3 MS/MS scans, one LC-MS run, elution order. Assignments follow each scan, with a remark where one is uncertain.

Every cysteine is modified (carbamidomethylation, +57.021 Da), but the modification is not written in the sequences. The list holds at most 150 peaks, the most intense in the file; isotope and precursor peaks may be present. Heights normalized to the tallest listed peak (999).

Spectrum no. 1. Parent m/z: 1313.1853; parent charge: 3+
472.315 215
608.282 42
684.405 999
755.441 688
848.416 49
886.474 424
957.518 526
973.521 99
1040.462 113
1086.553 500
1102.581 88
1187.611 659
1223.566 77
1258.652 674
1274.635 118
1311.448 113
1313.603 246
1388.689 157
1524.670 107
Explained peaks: 472.315 y4; 684.405 y6; 755.441 y7; 886.474 y8; 957.518 y9; 1086.553 y10; 1187.611 y11; 1258.652 y12
Rank 1: IDEPST[Phospho]PYHSM[Oxidation]MGDDEDACSDTEATEAMAPDILAR
Est. probability: 15%
Next best: IDEPSTPYHSM[Oxidation]MGDDEDACS[Phospho]DTEATEAMAPDILAR, 15%; IDEPSTPYHS[Phospho]MM[Oxidation]GDDEDACSDTEATEAMAPDILAR, 10%; IDEPS[Phospho]TPYHSM[Oxidation]MGDDEDACSDTEATEAMAPDILAR, 10%

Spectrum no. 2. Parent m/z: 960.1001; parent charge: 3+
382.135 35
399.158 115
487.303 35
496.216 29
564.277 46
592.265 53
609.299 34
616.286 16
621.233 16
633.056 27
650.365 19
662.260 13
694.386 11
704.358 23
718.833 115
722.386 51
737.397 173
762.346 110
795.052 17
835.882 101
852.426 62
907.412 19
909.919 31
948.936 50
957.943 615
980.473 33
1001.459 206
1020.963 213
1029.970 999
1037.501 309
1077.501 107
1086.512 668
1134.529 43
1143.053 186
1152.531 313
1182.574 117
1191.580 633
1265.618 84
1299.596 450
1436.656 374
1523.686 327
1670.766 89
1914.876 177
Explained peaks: 487.303 y5; 650.365 y6; 737.397 y7; 852.426 y8; 980.473 y9; 1037.501 y10; 1152.531 y11; 1299.596 y12; 1436.656 y13; 718.833 y13++; 1523.686 y14; 762.346 y14++; 1670.766 y15; 835.882 y15++; 1914.876 y17; 957.943 y17++; 1001.459 y18++; 1029.970 y19++; 1086.512 y20++; 1143.053 y21++; 1191.580 y22++; 948.936 y17-H2O++; 1020.963 y19-H2O++; 1077.501 y20-H2O++; 1182.574 y22-H2O++; 399.158 b4-H3PO4; 496.216 b5-H3PO4; 609.299 b6-H3PO4; 722.386 b7-H3PO4; 616.286 PFFSH internal
Rank 1: SQS[Phospho]NPILGSPFFSHFDGQDSYAAAVR
Est. probability: 60%
Next best: S[Phospho]QSNPILGSPFFSHFDGQDSYAAAVR, 35%

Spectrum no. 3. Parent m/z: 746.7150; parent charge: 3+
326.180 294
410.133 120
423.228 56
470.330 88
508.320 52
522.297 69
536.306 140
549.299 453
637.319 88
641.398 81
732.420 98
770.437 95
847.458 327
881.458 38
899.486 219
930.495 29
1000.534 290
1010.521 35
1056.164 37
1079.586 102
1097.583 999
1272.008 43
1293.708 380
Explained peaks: 470.330 y4; 641.398 y6; 770.437 y7; 899.486 y8; 1000.534 y9; 1097.583 y10; 549.299 y10++; 1293.708 y12; 410.133 b3; 881.458 y8-H2O; 1079.586 y10-H2O; 522.297 b5-H3PO4; 637.319 b6-H3PO4; 847.458 b8-H3PO4; 423.228 PLDP internal; 536.306 PLDPL internal
Rank 1: S[Phospho]ELPLDPLPVPTEEGNPLLK
Est. probability: 99%

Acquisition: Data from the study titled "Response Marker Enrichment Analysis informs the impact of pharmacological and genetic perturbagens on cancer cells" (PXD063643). The sample originates from Homo sapiens. This study builds and validates an enrichment method, Response Marker Enrichment Analysis, for inferring the effects of drugs on cancer cells from proteomics data. In this phosphoproteomics set, three acute myeloid leukaemia cell lines (P31/FUJ, MV4-11, HL-60) were treated with cytarabine for 2, 6 or 24 hours or left as controls, in triplicate, to build compound activity marker signatures. Sample details: strain: HL-60; material: acute myeloid leukaemia cell line cells; health: acute myeloid leukaemia; extract: phosphopeptide enrichment (TiO2). Proteins were cut into peptides with trypsin. Instrument for these spectra: Q Exactive.